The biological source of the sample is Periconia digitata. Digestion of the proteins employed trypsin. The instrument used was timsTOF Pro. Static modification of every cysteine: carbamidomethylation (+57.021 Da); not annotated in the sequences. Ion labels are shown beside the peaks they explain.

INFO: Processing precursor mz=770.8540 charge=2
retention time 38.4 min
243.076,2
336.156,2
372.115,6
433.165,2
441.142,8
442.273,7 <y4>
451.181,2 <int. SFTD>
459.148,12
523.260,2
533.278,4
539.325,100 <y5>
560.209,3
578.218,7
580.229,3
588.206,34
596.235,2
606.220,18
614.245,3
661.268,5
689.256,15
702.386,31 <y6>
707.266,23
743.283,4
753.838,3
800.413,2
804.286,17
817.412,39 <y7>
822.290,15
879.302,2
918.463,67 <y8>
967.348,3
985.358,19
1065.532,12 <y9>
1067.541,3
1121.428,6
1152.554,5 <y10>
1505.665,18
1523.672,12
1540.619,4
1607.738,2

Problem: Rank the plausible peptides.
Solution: CVESFTDYPPLGR
How sure: 99%

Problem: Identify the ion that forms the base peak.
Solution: m/z 539.325 is labelled y5, which refers to the last 5 residues (PPLGR), charge 1+.

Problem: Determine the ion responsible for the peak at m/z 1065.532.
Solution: The peak at m/z 1065.532 is y9: the last 9 residues (FTDYPPLGR), charge 1+.

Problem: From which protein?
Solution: Elongation factor 1-alpha (PDIGIT_LOCUS6893, A0A9W4XJF6), residues 408 to 420.

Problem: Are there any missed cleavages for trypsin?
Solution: No missed sites.